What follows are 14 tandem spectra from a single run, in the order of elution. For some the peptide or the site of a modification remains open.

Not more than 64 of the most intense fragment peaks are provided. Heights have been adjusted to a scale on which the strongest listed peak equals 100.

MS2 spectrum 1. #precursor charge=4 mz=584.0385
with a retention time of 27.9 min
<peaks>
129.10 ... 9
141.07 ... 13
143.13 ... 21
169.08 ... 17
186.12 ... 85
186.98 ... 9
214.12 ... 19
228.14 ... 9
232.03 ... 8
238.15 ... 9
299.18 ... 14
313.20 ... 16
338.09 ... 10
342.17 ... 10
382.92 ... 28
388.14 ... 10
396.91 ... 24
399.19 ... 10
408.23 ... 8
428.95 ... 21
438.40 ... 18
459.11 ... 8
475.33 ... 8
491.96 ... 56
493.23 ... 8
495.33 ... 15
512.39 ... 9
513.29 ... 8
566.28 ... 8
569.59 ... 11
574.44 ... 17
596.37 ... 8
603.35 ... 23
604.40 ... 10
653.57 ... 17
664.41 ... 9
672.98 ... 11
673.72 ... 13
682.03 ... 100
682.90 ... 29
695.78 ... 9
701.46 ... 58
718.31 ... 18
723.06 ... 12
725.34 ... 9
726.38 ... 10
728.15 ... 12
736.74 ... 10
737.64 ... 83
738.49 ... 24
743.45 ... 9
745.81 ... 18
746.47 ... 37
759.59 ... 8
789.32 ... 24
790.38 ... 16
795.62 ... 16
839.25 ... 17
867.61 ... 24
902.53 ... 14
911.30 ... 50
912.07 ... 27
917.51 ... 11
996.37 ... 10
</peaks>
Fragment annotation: 338.09 [y2] | 475.33 [y3] | 238.15 [y3++] | 603.35 [y5] | 718.31 [y6] | 789.32 [y7] | 917.51 [y8] | 574.44 [y10++] | 653.57 [y12++] | 682.03 [y13++] | 745.81 [y14++] | 795.62 [y15++] | 839.25 [y16++] | 867.61 [y17++] | 911.30 [y18++] | 996.37 [y20++] | 214.12 [b2] | 342.17 [b3] | 399.19 [b4] | 512.39 [b5] | 743.45 [b8] | 495.33 [b5-NH3] | 725.34 [b8-H2O] | 726.38 [b8-NH3] | 186.12 [a2] | 604.40 [y5 isotope] | 790.38 [y7 isotope]
Plausible peptides:
1) NVQGISGSVQGGTTEKADGAHYR via the M+1 peak - near certain
Mods: none
Backbone bonds with an ion: 17 of 22
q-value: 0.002

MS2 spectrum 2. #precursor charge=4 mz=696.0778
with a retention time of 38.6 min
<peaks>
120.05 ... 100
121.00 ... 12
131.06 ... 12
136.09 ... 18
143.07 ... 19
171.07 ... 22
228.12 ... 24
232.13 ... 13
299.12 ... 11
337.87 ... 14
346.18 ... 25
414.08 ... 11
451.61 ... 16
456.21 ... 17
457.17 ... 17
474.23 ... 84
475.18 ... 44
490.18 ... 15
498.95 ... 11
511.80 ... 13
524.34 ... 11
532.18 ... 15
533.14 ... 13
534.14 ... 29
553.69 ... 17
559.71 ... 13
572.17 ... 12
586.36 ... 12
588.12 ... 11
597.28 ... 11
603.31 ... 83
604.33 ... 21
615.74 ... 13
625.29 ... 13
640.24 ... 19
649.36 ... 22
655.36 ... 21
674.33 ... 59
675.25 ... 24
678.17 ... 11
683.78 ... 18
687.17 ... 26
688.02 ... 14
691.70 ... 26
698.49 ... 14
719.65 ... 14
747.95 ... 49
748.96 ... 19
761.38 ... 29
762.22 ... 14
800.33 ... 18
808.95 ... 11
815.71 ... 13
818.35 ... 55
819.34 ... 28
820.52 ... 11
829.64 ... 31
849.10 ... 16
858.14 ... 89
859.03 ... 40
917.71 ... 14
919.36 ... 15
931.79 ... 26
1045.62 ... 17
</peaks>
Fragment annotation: 232.13 [y2] | 346.18 [y3] | 474.23 [y4] | 603.31 [y5] | 674.33 [y6] | 337.87 [y6++] | 761.38 [y7] | 818.35 [y8] | 919.36 [y9] | 171.07 [b2] | 228.12 [b3] | 299.12 [b4] | 683.78 [b14++] | 719.65 [b15++] | 747.95 [b16++] | 829.64 [b17++] | 858.14 [b18++] | 800.33 [y8-H2O] | 143.07 [a2] | 456.21 [y4-H2O or b14+++] | 120.05 [immonium F] | 136.09 [immonium Y] | 604.33 [y5 isotope] | 675.25 [y6 isotope] | 762.22 [y7 isotope] | 819.34 [y8 isotope]
Plausible peptides:
1) VAGADGLKTGHTEEAGYGFTGSAEQNGR via the M+1 peak - near certain
Mods: none
Backbone bonds with an ion: 16 of 27
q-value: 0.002

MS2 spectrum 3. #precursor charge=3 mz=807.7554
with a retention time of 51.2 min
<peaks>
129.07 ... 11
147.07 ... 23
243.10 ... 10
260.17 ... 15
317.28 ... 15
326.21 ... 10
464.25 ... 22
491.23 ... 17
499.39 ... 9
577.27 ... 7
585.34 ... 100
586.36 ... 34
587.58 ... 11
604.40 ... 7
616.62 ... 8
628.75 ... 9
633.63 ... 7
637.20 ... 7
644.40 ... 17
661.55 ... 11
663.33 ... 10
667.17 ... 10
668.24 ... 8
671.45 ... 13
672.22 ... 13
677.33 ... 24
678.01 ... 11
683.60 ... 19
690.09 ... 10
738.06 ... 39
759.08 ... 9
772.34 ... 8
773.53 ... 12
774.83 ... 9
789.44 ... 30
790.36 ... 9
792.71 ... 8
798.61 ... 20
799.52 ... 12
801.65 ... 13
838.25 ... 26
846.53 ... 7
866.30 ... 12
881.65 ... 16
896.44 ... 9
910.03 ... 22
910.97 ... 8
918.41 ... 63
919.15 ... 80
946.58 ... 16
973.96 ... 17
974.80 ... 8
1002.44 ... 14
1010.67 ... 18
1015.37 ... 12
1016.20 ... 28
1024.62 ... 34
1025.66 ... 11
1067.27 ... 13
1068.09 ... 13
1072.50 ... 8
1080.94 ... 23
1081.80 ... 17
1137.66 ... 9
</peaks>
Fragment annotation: 147.07 [y1] | 260.17 [y2] | 946.58 [y9] | 918.41 [y17++] | 585.34 [b5] | 1072.50 [b9] | 637.20 [b11++] | 738.06 [b13++] | 773.53 [b14++] | 838.25 [b15++] | 881.65 [b16++] | 973.96 [b18++] | 1024.62 [b19++] | 683.60 [b19+++] | 1080.94 [b20++] | 1137.66 [b21++] | 129.07 [y1-H2O] | 243.10 [y2-NH3] | 671.45 [b12-H2O++] | 801.65 [parent-H2O+++] | 586.36 [b5 isotope]
Plausible peptides:
1) LAREDPSFRVTSDAESGQTIIK via the M+1 peak - near certain
Mods: none
Backbone bonds with an ion: 11 of 21
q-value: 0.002

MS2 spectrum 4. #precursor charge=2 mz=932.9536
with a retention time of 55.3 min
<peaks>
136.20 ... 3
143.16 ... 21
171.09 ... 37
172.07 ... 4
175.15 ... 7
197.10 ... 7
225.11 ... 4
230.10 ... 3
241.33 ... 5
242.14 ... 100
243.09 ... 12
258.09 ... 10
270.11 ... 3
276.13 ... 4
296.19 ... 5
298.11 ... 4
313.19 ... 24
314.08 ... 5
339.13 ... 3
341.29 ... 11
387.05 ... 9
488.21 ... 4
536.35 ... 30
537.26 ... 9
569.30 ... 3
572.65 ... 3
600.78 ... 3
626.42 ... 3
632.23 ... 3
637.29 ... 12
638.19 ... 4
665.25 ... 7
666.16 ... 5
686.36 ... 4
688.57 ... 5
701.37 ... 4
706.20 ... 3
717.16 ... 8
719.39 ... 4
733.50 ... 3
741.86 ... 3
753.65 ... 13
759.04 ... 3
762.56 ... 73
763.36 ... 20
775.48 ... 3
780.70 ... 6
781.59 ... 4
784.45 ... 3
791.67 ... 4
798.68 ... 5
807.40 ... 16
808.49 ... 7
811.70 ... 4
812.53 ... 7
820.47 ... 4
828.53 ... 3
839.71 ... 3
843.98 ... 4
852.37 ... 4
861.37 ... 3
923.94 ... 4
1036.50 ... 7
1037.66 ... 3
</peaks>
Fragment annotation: 175.15 [y1] | 276.13 [y2] | 536.35 [y4] | 637.29 [y5] | 807.40 [y7] | 1036.50 [y10] | 569.30 [y11++] | 762.56 [y14++] | 171.09 [b2] | 242.14 [b3] | 341.29 [b4] | 828.53 [b8] | 258.09 [y2-H2O] | 143.16 [a2] | 313.19 [a4] | 136.20 [immonium Y] | 537.26 [y4 isotope] | 638.19 [y5 isotope] | 808.49 [y7 isotope] | 1037.66 [y10 isotope]
Plausible peptides:
1) AVAVPC[Carbamidomethyl]ETGGDGLTPYTR via the M+1 peak - near certain
Mods: carbamidomethylation on C6
Backbone bonds with an ion: 10 of 17
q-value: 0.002

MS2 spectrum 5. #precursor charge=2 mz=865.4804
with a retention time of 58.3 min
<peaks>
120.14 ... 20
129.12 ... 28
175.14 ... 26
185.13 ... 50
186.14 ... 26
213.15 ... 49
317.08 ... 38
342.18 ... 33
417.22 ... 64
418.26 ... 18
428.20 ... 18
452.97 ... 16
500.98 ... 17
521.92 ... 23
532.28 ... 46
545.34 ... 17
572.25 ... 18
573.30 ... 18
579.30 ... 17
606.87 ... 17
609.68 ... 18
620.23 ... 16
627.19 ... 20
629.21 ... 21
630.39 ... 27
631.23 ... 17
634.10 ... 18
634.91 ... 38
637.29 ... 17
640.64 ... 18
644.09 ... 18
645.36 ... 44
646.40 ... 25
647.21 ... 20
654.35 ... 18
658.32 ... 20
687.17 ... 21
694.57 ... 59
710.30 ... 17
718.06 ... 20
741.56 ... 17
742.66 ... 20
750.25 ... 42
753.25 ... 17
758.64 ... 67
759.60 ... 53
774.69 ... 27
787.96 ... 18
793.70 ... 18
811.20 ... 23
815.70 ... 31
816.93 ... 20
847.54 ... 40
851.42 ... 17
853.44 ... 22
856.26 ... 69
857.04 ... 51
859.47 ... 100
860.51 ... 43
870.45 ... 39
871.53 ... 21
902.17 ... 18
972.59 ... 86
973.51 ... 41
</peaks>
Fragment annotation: 175.14 [y1] | 417.22 [y3] | 532.28 [y4] | 645.36 [y5] | 859.47 [y7] | 972.59 [y8] | 579.30 [y10++] | 644.09 [y11++] | 694.57 [y12++] | 815.70 [y14++] | 213.15 [b2] | 342.18 [b3] | 572.25 [b5] | 629.21 [b6] | 870.45 [b8] | 853.44 [b8-NH3] | 185.13 [a2] | 856.26 [parent-H2O++] | 418.26 [y3 isotope] | 860.51 [y7 isotope] | 871.53 [b8 isotope] | 973.51 [y8 isotope]
Plausible peptides:
1) VLETEGKLTLLDQNR via the M+1 peak - near certain
Mods: none
Backbone bonds with an ion: 12 of 14
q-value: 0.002

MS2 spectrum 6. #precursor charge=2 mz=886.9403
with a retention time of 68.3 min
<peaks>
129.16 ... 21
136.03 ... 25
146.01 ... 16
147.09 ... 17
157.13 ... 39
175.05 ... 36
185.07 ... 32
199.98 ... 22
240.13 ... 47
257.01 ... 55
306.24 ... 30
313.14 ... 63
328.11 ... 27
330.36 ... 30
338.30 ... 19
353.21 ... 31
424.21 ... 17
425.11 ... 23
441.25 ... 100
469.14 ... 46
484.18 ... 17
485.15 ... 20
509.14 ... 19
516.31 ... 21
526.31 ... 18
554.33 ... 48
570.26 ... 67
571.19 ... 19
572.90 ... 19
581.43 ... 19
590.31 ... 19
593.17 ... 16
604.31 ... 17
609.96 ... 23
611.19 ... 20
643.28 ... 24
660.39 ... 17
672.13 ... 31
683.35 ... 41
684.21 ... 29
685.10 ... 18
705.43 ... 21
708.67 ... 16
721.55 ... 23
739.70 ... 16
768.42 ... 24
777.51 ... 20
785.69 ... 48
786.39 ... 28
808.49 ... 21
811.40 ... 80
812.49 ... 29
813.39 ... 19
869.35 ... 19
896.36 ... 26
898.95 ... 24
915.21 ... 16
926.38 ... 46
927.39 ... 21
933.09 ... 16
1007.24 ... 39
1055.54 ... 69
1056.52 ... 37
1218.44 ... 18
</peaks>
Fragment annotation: 175.05 [y1] | 306.24 [y2] | 469.14 [y3] | 570.26 [y4] | 683.35 [y5] | 811.40 [y7] | 926.38 [y8] | 1055.54 [y9] | 1218.44 [y10] | 609.96 [y10++] | 185.07 [b2] | 313.14 [b3] | 441.25 [b4] | 554.33 [b5] | 424.21 [b4-NH3] | 157.13 [a2] | 526.31 [a5] | 136.03 [immonium Y] | 571.19 [y4 isotope] | 812.49 [y7 isotope] | 927.39 [y8 isotope] | 1056.52 [y9 isotope]
Plausible peptides:
1) IAQQLYEDGAITYMR via the M+1 peak - near certain
Mods: none
Backbone bonds with an ion: 12 of 14
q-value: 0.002

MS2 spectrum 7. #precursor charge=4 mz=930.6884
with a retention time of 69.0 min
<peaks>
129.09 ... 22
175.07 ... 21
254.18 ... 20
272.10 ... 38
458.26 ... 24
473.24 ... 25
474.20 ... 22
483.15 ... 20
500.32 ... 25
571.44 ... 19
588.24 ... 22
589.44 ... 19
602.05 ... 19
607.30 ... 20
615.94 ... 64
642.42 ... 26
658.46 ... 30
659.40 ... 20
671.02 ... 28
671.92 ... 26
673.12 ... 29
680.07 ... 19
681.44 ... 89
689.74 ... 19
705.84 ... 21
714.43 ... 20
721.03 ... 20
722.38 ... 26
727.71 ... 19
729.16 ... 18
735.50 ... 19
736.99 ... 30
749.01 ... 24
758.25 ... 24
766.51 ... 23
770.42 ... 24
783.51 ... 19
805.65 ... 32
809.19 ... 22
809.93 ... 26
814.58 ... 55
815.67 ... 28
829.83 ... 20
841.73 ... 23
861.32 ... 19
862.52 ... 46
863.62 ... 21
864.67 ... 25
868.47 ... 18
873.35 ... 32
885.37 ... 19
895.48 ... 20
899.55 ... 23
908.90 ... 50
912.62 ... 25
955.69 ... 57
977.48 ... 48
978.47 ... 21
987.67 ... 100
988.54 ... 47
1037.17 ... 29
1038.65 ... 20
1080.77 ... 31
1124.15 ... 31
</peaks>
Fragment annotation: 473.24 [y3] | 588.24 [y4] | 814.58 [y6] | 885.37 [y7] | 1037.17 [y18++] | 1080.77 [y19++] | 1124.15 [y20++] | 458.26 [b4] | 615.94 [b13++] | 736.99 [b15++] | 129.09 [y1-H2O] | 868.47 [y7-NH3] | 873.35 [b18++ or y15++] | 987.67 [y17++ or b20++] | 815.67 [y6 isotope]
Plausible peptides:
1) SKIEMGDVAGGNAELSSVIDQM[Oxidation]NASGQKAPEDYYK via the M+1 peak - near certain
Mods: oxidation on M22
Backbone bonds with an ion: 9 of 34
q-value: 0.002

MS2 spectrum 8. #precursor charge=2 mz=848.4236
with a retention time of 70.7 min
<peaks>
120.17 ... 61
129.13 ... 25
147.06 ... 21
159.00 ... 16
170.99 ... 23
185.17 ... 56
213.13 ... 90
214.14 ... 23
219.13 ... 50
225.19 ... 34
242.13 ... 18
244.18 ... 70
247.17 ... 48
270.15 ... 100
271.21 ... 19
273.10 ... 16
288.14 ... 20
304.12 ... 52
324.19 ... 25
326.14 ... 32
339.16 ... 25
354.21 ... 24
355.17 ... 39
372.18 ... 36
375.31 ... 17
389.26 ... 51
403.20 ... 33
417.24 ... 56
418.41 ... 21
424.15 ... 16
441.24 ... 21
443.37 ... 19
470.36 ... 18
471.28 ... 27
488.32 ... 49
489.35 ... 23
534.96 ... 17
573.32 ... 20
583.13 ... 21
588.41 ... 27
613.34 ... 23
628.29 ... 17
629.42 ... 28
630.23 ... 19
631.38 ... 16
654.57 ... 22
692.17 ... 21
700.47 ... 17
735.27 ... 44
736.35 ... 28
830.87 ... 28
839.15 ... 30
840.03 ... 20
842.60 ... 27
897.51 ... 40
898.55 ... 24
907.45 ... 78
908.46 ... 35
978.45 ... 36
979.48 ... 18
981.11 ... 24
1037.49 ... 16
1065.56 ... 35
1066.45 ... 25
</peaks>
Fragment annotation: 147.06 [y1] | 244.18 [y2] | 372.18 [y3] | 588.41 [y5] | 735.27 [y6] | 907.45 [y8] | 978.45 [y9] | 1065.56 [y10] | 170.99 [b2] | 270.15 [b3] | 417.24 [b4] | 129.13 [y1-H2O] | 354.21 [y3-H2O] | 613.34 [b6-NH3] | 242.13 [a3] | 389.26 [a4] | 488.32 [a5] | 839.15 [parent-H2O++] | 120.17 [immonium F] | 418.41 [b4 isotope] | 908.46 [y8 isotope] | 979.48 [y9 isotope] | 1066.45 [y10 isotope]
Plausible peptides:
1) LGVFVNSAGDFTDQPK via the M+1 peak - near certain
Mods: none
Backbone bonds with an ion: 11 of 15
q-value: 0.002

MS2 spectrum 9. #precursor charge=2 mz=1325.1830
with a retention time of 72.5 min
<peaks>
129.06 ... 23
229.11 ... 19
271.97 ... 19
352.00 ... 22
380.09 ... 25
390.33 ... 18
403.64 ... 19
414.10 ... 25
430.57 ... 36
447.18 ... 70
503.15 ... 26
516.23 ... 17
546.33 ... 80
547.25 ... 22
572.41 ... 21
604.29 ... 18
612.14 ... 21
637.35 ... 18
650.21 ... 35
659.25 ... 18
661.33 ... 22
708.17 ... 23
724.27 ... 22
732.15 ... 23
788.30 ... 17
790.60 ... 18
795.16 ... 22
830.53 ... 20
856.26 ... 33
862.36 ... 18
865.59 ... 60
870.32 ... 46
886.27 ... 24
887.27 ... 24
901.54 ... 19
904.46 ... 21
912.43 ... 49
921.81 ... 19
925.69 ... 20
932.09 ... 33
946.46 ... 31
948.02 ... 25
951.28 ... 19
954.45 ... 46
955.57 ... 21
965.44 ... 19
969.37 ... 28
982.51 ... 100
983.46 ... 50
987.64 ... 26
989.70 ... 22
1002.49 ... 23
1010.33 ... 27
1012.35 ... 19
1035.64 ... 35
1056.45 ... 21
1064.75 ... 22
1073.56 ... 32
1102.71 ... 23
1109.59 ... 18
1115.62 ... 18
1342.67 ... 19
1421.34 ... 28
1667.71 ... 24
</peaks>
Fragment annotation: 390.33 [y3] | 447.18 [y4] | 546.33 [y5] | 659.25 [y6] | 1342.67 [y13] | 1073.56 [y21++] | 503.15 [b6] | 604.29 [b7] | 661.33 [b8] | 982.51 [b11] | 129.06 [y1-H2O] | 1064.75 [y21-H2O++] | 954.45 [a11] | 547.25 [y5 isotope] | 983.46 [b11 isotope]
Plausible peptides:
1) ATATTGTGIHAPVQPSEELGAIVGNEK via the M+1 peak - likely

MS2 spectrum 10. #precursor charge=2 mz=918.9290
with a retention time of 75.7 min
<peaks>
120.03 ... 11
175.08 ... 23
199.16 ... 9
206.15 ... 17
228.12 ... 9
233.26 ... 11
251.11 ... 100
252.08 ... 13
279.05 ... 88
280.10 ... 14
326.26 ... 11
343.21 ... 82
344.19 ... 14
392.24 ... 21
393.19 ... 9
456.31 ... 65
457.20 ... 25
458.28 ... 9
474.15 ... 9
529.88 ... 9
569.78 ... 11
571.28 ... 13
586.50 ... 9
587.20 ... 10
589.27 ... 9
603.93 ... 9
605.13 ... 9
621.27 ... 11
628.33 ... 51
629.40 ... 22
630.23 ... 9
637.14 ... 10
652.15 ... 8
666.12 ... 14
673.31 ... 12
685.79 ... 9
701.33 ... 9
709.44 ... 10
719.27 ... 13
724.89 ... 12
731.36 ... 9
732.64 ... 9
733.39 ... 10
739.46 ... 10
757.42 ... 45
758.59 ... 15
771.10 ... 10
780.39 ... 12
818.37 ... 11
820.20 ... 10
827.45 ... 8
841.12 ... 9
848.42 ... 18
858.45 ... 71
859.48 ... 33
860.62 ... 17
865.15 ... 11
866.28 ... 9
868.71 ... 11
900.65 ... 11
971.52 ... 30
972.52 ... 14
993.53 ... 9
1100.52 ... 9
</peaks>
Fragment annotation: 175.08 [y1] | 343.21 [y3] | 456.31 [y4] | 571.28 [y5] | 628.33 [y6] | 757.42 [y7] | 858.45 [y8] | 971.52 [y9] | 1100.52 [y10] | 279.05 [b2] | 392.24 [b3] | 621.27 [b5] | 228.12 [y2-H2O] | 719.27 [b6-NH3] | 251.11 [a2] | 120.03 [immonium F] | 457.20 [y4 isotope] | 629.40 [y6 isotope] | 758.59 [y7 isotope] | 859.48 [y8 isotope] | 972.52 [y9 isotope]
Plausible peptides:
1) MFLNDDEITEGDLPAR via the M+1 peak - near certain
Mods: none
Backbone bonds with an ion: 12 of 15
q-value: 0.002

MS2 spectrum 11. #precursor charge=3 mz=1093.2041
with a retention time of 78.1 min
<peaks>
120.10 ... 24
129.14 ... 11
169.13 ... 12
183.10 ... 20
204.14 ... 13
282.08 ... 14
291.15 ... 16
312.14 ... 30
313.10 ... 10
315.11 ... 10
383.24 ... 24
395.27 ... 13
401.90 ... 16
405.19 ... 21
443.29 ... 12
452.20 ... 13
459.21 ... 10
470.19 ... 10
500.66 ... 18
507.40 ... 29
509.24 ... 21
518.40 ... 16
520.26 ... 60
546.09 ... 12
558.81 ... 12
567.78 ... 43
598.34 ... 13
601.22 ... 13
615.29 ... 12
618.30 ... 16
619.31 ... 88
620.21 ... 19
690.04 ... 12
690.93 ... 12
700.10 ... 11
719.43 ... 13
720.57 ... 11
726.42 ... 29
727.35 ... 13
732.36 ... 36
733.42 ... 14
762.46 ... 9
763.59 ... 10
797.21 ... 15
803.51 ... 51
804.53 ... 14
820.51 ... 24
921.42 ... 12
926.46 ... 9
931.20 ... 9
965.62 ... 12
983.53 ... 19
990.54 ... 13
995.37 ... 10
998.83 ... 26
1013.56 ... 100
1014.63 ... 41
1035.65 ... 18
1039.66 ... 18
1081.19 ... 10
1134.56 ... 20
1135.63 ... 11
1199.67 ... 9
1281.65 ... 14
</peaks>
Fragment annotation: 204.14 [y2] | 291.15 [y3] | 405.19 [y4] | 520.26 [y5] | 619.31 [y6] | 732.36 [y7] | 803.51 [y8] | 1013.56 [y10] | 507.40 [y10++] | 1199.67 [y12] | 700.10 [y14++] | 998.83 [y21++] | 618.30 [b6] | 719.43 [b7] | 820.51 [b8] | 921.42 [b9] | 518.40 [b10++] | 1134.56 [b11] | 567.78 [b11++] | 1281.65 [b12] | 690.04 [b13++] | 1039.66 [b21++] | 129.14 [y1-H2O] | 601.22 [b6-NH3 or y6-H2O] | 120.10 [immonium F] | 620.21 [y6 isotope] | 733.42 [y7 isotope] | 804.53 [y8 isotope] | 1014.63 [y10 isotope] | 1135.63 [b11 isotope]
Plausible peptides:
1) DRSTSATTTNVFPVDASGAQAGEPIAIVDNSGK via the M+1 peak - near certain
Mods: none
Backbone bonds with an ion: 18 of 32
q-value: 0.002

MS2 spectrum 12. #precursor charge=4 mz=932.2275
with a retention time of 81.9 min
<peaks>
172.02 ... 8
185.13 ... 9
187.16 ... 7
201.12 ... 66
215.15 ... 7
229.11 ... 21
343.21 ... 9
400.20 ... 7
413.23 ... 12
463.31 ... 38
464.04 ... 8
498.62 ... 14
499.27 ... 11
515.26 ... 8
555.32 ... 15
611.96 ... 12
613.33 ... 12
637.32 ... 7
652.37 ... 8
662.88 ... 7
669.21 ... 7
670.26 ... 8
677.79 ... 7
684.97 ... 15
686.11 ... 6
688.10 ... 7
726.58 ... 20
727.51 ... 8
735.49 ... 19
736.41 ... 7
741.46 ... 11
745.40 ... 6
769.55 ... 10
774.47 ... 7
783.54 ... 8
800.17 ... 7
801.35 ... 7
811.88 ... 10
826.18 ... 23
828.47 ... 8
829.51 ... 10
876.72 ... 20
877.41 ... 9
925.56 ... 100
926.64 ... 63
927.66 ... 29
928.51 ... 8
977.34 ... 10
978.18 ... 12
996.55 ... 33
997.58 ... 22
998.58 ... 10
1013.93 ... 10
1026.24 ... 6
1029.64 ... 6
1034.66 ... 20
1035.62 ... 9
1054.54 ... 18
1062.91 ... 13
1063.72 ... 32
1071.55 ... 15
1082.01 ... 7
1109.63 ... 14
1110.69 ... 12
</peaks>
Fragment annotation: 413.23 [y3] | 613.33 [y5] | 741.46 [y6] | 828.47 [y7] | 925.56 [y8] | 463.31 [y8++] | 996.55 [y9] | 1109.63 [y10] | 611.96 [y11++] | 826.18 [y16++] | 876.72 [y17++] | 652.37 [y19+++] | 1034.66 [y20++] | 229.11 [b2] | 343.21 [b3] | 400.20 [b4] | 515.26 [b5] | 829.51 [b16++] | 669.21 [b7-H2O] | 670.26 [b7-NH3] | 201.12 [a2] | 926.64 [y8 isotope] | 997.58 [y9 isotope] | 1110.69 [y10 isotope]
Plausible peptides:
1) DLNGDGDLLDRTTTIGNTTTNGGVTLLAPSQTVTHR via the M+1 peak - very likely
Mods: none
Backbone bonds with an ion: 16 of 35
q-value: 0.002

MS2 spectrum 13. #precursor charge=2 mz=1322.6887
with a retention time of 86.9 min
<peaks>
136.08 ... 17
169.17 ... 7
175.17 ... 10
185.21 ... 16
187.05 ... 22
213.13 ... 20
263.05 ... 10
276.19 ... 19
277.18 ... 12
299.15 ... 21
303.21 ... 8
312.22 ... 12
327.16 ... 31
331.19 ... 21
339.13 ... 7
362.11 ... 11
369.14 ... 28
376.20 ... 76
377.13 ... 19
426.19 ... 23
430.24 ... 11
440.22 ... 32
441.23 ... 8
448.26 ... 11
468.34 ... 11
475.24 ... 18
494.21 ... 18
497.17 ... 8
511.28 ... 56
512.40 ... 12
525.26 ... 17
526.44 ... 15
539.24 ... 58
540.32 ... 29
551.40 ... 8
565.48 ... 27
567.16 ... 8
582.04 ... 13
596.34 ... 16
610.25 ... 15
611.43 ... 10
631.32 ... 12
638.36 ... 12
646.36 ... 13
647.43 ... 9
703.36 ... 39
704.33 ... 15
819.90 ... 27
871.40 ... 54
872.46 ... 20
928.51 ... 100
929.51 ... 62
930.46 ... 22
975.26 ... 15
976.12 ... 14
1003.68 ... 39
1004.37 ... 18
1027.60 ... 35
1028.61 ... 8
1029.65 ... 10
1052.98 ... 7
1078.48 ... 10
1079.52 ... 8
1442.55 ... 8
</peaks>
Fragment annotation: 175.17 [y1] | 276.19 [y2] | 448.26 [y4] | 646.36 [y6] | 703.36 [y7] | 871.40 [y9] | 928.51 [y10] | 1027.60 [y11] | 819.90 [y17++] | 975.26 [y20++] | 1003.68 [y21++] | 1052.98 [y22++] | 213.13 [b2] | 376.20 [b3] | 539.24 [b4] | 638.36 [b5] | 430.24 [y4-H2O] | 185.21 [a2] | 511.28 [a4] | 610.25 [a5] | 136.08 [immonium Y] | 377.13 [b3 isotope] | 704.33 [y7 isotope] | 872.46 [y9 isotope] | 929.51 [y10 isotope] | 1028.61 [y11 isotope]
Plausible peptides:
1) VIYYVGPVDPVGEEVVGPAGPTTATR via the M+1 peak - near certain
Mods: none
Backbone bonds with an ion: 14 of 25
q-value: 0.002

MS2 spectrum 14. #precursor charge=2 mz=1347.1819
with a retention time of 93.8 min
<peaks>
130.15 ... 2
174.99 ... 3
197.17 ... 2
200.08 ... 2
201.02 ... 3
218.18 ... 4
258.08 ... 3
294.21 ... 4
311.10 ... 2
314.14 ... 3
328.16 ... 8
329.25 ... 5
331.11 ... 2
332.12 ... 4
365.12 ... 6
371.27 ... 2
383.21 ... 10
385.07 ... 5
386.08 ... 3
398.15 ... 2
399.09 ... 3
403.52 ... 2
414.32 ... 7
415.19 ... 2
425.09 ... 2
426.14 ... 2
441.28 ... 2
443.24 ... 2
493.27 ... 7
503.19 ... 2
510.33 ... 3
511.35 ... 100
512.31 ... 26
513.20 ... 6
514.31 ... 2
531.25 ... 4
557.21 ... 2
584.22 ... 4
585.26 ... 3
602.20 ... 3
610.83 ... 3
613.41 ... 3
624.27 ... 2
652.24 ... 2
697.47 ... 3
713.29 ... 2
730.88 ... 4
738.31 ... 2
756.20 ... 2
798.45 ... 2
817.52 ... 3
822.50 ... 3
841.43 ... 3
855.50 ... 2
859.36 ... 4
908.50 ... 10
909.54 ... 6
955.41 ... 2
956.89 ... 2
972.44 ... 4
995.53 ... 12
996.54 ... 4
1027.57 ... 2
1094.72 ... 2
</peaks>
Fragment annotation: 218.18 [y2] | 414.32 [y4] | 511.35 [y5] | 697.47 [y7] | 908.50 [y9] | 995.53 [y10] | 1094.72 [y11] | 201.02 [b2] | 332.12 [b3] | 531.25 [b5] | 602.20 [b6] | 859.36 [b8] | 972.44 [b9] | 130.15 [y1-NH3] | 200.08 [y2-H2O] | 493.27 [y5-H2O] | 314.14 [b3-H2O] | 584.22 [b6-H2O] | 713.29 [b7-NH3] | 841.43 [b8-H2O] | 955.41 [b9-NH3] | 503.19 [a5] | 415.19 [y4 isotope] | 512.31 [y5 isotope] | 909.54 [y9 isotope] | 996.54 [y10 isotope]
Plausible peptides:
1) EAMAQAQELGLDLVEVSPNADPPVAK via the M+1 peak - near certain
Mods: none
Backbone bonds with an ion: 13 of 25
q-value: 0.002

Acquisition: The study's record names Rhizobium sp. Leaf68 and Sphingomonas sp. Leaf257. The digesting enzyme was trypsin. Acquisition details: instrument Orbitrap Fusion, fragmentation HCD. MS2 resolution: low (0.5 m/z tolerance).